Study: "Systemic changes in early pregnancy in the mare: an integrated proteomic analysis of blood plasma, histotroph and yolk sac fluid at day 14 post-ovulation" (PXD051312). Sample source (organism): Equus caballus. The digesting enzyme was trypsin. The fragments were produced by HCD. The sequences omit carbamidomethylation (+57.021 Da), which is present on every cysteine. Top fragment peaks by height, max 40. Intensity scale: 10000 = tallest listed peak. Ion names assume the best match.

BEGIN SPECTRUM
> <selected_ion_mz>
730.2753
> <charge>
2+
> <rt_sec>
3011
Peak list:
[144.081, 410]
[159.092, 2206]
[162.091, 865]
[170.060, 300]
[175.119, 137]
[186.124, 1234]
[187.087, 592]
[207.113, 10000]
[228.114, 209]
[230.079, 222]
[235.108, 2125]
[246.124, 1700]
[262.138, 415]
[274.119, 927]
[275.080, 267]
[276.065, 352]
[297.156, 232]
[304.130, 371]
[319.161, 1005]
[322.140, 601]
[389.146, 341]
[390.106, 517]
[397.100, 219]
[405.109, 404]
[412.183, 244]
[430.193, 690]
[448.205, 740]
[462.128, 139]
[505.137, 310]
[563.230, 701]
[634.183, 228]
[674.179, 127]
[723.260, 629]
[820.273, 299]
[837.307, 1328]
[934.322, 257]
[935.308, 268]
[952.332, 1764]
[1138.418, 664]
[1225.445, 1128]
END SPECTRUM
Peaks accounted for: 262.138 [y2], 319.161 [y3], 448.205 [y4], 563.230 [y5], 723.260 [y6], 837.307 [y7], 952.332 [y8], 1138.418 [y9], 1225.445 [y10], 235.108 [b2], 322.140 [b3], 430.193 [y4-H2O], 820.273 [y7-NH3], 934.322 [y8-H2O], 935.308 [y8-NH3], 304.130 [b3-H2O], 207.113 [a2], 186.124 [int GK], 230.079 [int DN], 246.124 [int SW-CO], 274.119 [int SW], 275.080 [int NC], 276.065 [int CD], 389.146 [int SWD], 390.106 [int DNC], 405.109 [int CDE], 462.128 [int CDEG], 505.137 [int DNCD], 159.092 [immonium W]
Sequence: SFSWDNCDEGKD (prob. 99%)
Formula: C60H82N16O25S | Theoretical neutral mass: 1458.5358 Da | Explained intensity: 90% | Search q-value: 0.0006 | Protein: GM2 activator protein (GM2A, Q3S4D6) | Taxon: Equus caballus | Neutral mass: 1458.536 Da | Termini: one end was not made by the enzyme | Order not fixed by the main ion series: S1-F2, K11-D12